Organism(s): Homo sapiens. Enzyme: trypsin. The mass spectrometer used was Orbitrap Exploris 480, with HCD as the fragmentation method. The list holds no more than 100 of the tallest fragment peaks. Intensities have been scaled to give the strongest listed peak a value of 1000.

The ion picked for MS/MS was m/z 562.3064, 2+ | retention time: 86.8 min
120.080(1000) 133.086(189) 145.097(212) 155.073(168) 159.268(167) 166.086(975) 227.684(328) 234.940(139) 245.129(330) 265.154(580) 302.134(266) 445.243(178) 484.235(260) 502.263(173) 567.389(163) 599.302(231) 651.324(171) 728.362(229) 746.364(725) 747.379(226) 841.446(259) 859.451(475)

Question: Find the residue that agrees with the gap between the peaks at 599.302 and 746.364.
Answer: The step is 147.062; phenylalanine (F) has residue mass 147.068 and matches it.

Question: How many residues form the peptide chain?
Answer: It contains 10 residues.

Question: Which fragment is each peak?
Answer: 120.080 [imm F], 145.097 [a2], 166.086 [y1], 245.129 [internal PF], 265.154 [y2], 302.134 [b3], 445.243 [internal LSPF], 484.235 [b5-H2O], 599.302 [b6], 728.362 [b7-H2O], 746.364 [b7], 841.446 [b8-H2O], 859.451 [b8]

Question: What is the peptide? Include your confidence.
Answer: {"TAELSPFIVF": "high"}

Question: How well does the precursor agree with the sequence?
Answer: The computed m/z is 562.3053; the error is therefore +1.9 ppm.

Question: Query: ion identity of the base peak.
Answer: At m/z 120.080 the ion is imm F, which denotes the immonium ion of phenylalanine.

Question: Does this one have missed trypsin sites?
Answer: Zero.